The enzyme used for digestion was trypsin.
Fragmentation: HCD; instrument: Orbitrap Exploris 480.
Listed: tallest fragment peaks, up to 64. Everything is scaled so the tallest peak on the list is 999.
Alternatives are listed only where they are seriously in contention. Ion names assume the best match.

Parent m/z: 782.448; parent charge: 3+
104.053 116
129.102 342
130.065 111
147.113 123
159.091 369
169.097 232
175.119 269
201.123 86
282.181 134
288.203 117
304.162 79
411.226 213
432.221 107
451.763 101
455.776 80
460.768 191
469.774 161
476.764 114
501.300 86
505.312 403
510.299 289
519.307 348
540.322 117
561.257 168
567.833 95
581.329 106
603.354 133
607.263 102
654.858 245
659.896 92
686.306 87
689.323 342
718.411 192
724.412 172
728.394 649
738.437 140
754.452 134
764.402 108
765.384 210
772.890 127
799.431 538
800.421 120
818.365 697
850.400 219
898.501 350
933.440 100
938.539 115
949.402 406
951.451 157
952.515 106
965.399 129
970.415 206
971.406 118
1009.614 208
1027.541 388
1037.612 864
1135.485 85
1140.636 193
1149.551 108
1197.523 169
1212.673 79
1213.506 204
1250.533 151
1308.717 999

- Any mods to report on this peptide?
  No, none to report.

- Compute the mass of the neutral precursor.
  With 1.00728 as the proton mass, (m/z − 1.00728) × 3 = 2344.322 Da.

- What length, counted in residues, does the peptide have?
  22 amino acid residues.

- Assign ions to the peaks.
    147.113 y(1) +K
  728.394 y(6)
  799.431 y(7) +A
  898.501 y(8) +V
  1027.541 y(9) +E
  1140.636 y(10) +I
  1308.717 y(12) +PA
  654.858 y(12) 2+
  540.322 b(5)
  738.437 b(7) +PT
  938.539 b(9) +TV
  469.774 b(9) 2+
  1037.612 b(10) +V
  519.307 b(10) 2+
  567.833 b(11) 2+ +P
  603.354 b(12) 2+ +A
  659.896 b(13) 2+ +I
  724.412 b(14) 2+ +E
  129.102 y(1)-H2O
  460.768 b(9)-H2O 2+
  510.299 b(10)-H2O 2+
  1009.614 a(10)
  169.097 internal-PA
  201.123 internal-TV
  282.181 internal-PAI
  411.226 internal-PAIE
  581.329 internal-PAIEVA

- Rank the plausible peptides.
  1. RGPTKPTTVVPAIEVAPENIQK 99%
Looks chimeric with: IGEVHDGAATM(ox)DWMEQEQER (3+), giving y(1) 175.119, y(2) 304.162, y(3) 432.221, y(5) 689.323, y(6) 818.365, b(9) 850.400, y(7) 949.402, b(10) 951.451, y(8) 1135.485